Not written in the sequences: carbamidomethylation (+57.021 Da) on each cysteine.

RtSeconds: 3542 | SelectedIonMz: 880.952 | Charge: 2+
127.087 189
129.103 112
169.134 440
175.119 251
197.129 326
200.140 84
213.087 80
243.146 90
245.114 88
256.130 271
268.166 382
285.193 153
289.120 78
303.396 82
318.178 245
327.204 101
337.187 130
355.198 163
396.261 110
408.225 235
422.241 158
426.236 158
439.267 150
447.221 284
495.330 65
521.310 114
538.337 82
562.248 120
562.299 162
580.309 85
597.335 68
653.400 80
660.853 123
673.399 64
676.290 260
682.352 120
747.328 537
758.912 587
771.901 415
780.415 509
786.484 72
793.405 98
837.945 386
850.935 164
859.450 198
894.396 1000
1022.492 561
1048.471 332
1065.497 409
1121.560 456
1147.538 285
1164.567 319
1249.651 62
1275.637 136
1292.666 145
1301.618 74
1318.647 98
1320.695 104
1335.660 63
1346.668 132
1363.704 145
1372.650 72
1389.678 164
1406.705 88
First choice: SAPVAKVK(+100.02)FANDEER
Confidence in the match: 0.30
Other candidates: n/a
Peak annotations:
- 175.119: y1
- 1335.660: y10
- 1406.705: y11
- 256.130: b3
- 355.198: b4
- 426.236: b5
- 653.400: b7
- 327.204: b7 2+
- 1389.678: y11-NH3
- 793.405: y13-NH3 2+
- 337.187: b4-H2O
- 408.225: b5-H2O

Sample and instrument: Material from Methanococcus maripaludis was analysed. The protein sample was treated with trypsin for digestion. Setup: Q Exactive, HCD.